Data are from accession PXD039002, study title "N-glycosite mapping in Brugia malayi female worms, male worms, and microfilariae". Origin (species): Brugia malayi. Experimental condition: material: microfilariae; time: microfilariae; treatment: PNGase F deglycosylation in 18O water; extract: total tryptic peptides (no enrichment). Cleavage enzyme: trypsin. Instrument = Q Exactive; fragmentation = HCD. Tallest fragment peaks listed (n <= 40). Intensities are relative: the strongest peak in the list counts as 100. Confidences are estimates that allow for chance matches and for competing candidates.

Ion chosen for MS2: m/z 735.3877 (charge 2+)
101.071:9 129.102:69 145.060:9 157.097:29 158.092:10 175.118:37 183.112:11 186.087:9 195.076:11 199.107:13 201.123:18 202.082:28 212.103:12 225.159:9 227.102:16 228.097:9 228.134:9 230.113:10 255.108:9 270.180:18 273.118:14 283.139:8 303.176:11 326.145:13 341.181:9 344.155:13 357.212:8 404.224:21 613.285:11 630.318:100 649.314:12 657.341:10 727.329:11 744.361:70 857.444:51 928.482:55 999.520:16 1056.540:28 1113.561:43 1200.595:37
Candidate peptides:
1) GVLSGGAALNPETQR - 99%
Modifications: none; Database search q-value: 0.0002; Order not fixed by the main ion series: G1-V2, P11-E12
What each peak is: imm(Q) = 101.071, a(2) = 129.102, int(SG) = 145.060, b(2) = 157.097, y(1)-17 = 158.092, y(1) = 175.118, int(LS-18) = 183.112, int(GGA) = 186.087, int(PE-28) = 199.107, int(LS) = 201.123, int(SGG) = 202.082, int(NP) = 212.103, int(PE) = 227.102, int(LN) = 228.134, int(TQ) = 230.113, b(3) = 270.180, int(SGGA) = 273.118, y(2) = 303.176, b(4) = 357.212, y(3) = 404.224, y(5) = 630.318, y(13)^2 = 657.341, y(6)-17 = 727.329, y(6) = 744.361, y(7) = 857.444, y(8) = 928.482, y(9) = 999.520, y(10) = 1056.540, y(11) = 1113.561, y(12) = 1200.595